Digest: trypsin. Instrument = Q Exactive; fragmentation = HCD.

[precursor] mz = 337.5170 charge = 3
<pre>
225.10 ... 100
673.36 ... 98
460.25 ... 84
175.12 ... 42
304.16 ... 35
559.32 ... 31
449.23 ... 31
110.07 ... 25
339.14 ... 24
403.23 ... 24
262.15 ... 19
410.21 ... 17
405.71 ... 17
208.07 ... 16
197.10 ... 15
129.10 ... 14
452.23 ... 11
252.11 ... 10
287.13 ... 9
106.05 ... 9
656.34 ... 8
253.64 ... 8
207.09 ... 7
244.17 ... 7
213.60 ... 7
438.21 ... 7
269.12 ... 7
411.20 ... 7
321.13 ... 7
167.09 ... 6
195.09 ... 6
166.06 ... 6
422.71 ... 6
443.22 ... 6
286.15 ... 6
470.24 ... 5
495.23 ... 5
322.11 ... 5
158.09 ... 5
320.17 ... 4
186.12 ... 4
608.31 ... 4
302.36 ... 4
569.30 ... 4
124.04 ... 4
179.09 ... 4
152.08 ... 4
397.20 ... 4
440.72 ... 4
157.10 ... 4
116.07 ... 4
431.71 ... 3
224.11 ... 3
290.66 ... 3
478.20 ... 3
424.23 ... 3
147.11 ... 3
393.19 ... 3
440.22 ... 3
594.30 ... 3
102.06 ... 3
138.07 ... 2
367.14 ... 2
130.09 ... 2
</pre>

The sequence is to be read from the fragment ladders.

Precursor neutral mass is 1009.529 Da (m/z 337.5170, charge state 3+).

y series (read from the C-terminus; start 19.018, water plus a proton):
y1 175.12: +156.10 = R
y2 304.16: +129.04 = E
y3 403.23: +99.07 = V
y4 460.25: +57.02 = G
y5 559.32: +99.07 = V
y6 673.36: +114.04 = N
From: last y ion; to: whole peptide (MH+); difference: 337.18 = an unresolved gap

The b-ion series, read from the N-terminus, with a start of 1.007 (one proton):
b ion 452.23: +451.22 = an unresolved gap
b ion 608.31: +156.08 = a mass that would fit G + V
Step from the final b ion to the whole peptide (MH+ - H2O): 384.22 = an unresolved gap

Reading, N- to C-terminus: <gap 337.18>NVGVER (unresolved stretches are given as masses).

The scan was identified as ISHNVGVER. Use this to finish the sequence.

- ISH: calculated 337.175, observed 337.18
The whole peptide comes to 1009.530 Da, against 1009.529 measured.

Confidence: 99%
Interpreted peaks: 225.10: SH internal | 673.36: y6 | 460.25: y4 | 175.12: y1 | 304.16: y2 | 559.32: y5 | 449.23: y8²⁺ | 110.07: imm H | 339.14: SHN internal | 403.23: y3 | 405.71: y7²⁺ | 197.10: SH-CO internal | 129.10: VG-CO internal | 452.23: b4 | 252.11: HN internal | 287.13: y2-NH3 | 656.34: y6-NH3 | 207.09: SH-H2O internal | 438.21: SHNV internal | 321.13: SHN-H2O internal | 443.22: y4-NH3 | 286.15: y2-H2O | 158.09: y1-NH3 | 320.17: b3-H2O | 608.31: b6 | 397.20: y7-NH3²⁺ | 440.72: y8-NH3²⁺ | 157.10: VG internal | 224.11: HN-CO internal | 424.23: a4 | 440.22: y8-H2O²⁺ | 102.06: imm E